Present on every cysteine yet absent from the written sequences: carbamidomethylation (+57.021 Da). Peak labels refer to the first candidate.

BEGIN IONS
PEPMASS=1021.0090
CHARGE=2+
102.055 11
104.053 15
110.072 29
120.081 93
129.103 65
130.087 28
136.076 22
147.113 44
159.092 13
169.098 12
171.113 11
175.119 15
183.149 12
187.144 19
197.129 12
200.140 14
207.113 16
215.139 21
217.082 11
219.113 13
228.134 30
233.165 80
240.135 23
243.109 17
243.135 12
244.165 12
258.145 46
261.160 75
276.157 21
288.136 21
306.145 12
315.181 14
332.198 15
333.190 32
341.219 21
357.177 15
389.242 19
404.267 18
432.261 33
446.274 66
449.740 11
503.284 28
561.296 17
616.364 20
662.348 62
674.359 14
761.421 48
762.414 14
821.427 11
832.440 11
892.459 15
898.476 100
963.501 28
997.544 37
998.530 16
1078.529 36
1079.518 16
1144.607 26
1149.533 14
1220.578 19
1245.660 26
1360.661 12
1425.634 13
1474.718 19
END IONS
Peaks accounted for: 147.113 (y1 +K), 276.157 (y2 +E), 389.242 (y3 +L), 503.284 (y4 +N), 616.364 (y5 +L), 832.440 (y7 +SE), 1149.533 (y10 +ADM), 1220.578 (y11 +A), 333.190 (b3 +KGF), 432.261 (b4 +V), 674.359 (b6 +NQ), 821.427 (b7 +F), 892.459 (b8 +A), 963.501 (b9 +A), 1078.529 (b10 +D), 1425.634 (b13 +MSE), 129.103 (y1-H2O), 130.087 (y1-NH3), 258.145 (y2-H2O), 169.098 (b2-NH3), 315.181 (b3-H2O), 404.267 (a4), 341.219 (int LNL), 357.177 (int ELN), 102.055 (imm E), 104.053 (imm M), 120.081 (imm F)
Rank 1: KGFVNQFAADMSELNLEK - 99%
Mods: none | Elemental formula: C90H141N23O29S | Explained intensity: 42% | Bond coverage: 13 of 17 | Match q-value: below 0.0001 | Protein match: Large ribosomal subunit protein uL15m (mrpl10, Q7SB98) | Species: Neurospora crassa | Neutral mass: 2040.003 Da | Stretches of unproven order: K1-F3, N5-Q6, S12-E13

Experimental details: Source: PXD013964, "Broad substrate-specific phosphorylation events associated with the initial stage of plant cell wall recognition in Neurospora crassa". Taxon: Neurospora crassa. The sample: strain: FGSC 2489; genotype: wild type; medium: Vogel's salts, pre-grown on 2% sucrose; treatment: D-galacturonic acid + L-rhamnose; dose: 1 mM each; time: 2 minute. Cleavage enzyme: trypsin. Instrument | Q Exactive.